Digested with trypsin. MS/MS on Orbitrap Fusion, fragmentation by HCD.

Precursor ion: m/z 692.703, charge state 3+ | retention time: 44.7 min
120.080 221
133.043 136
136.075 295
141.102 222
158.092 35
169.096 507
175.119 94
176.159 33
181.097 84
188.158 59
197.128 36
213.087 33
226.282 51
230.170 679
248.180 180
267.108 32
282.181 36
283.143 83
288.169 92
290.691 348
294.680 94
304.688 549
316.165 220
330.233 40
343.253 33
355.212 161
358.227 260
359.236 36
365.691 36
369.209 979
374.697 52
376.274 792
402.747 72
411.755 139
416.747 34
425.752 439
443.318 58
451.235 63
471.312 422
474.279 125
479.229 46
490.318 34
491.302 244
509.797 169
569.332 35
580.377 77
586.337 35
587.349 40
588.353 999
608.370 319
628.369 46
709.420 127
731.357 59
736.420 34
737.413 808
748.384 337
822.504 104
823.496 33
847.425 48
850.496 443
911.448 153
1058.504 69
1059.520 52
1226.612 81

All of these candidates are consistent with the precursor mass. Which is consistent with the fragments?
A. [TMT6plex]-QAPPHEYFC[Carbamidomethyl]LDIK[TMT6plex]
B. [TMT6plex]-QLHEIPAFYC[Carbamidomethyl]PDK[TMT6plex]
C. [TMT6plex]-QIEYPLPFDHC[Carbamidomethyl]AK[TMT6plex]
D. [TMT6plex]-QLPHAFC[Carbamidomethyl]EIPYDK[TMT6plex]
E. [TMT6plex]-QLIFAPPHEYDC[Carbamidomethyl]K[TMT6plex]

Best fit: B

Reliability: 99%
Peak annotations: 120.080 imm F, 133.043 imm C(cam), 136.075 imm Y, 141.102 internal-PA-CO, 169.096 internal-PA, 213.087 internal-PD, 230.170 tag ion, 267.108 internal-HE, 282.181 internal-IPA, 294.680 y3++, 304.688 b3++, 316.165 internal-PAF, 330.233 a1, 358.227 b1, 365.691 y4-H2O++, 369.209 b4++, 374.697 y4++, 376.274 y1, 416.747 b5-H2O++, 425.752 b5++, 443.318 a2, 471.312 b2, 474.279 b6++, 479.229 internal-PAFY, 491.302 y2, 509.797 b7++, 580.377 a3, 588.353 y3, 608.370 b3, 709.420 a4, 731.357 y4-NH3, 737.413 b4, 748.384 y4, 822.504 a5, 850.496 b5, 911.448 y5, 1226.612 y8